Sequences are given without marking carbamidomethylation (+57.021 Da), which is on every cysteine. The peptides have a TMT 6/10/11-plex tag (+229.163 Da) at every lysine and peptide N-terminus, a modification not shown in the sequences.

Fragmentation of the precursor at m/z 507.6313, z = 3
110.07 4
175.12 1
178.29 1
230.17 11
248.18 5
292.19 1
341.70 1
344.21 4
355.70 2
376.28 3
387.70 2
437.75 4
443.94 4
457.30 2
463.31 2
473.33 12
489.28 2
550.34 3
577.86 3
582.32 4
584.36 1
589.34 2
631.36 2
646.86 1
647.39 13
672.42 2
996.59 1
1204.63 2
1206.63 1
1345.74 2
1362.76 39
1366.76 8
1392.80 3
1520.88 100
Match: NISSSRPSSK
Confidence: 0.90
Explained intensity: 60%; Cleavages seen: 8 of 9; Source protein: Receptor-transporting protein 3 (Rtp3, Q5QGU6); Organism: Mus musculus; Observed mass: 1519.872 Da; Specificity: one end was not made by the enzyme
Annotated peaks: 376.28: y1 | 463.31: y2 | 550.34: y3 | 647.39: y4 | 489.28: y7²⁺ | 589.34: y9²⁺ | 344.21: b1 | 457.30: b2 | 631.36: b4 | 437.75: b6²⁺ | 1520.88: precursor | 230.17: intact tag

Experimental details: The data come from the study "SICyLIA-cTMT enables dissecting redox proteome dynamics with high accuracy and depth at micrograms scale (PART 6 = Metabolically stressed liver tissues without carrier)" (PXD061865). Species of origin: Mus musculus. Experimental condition: strain: C57BL/6J background; material: liver; tmt channels: wild type and ob/ob mouse livers. The digestion used trypsin. Analysis was carried out on Orbitrap Fusion Lumos. Charge deconvolution was applied to those fragments whose charge was readable.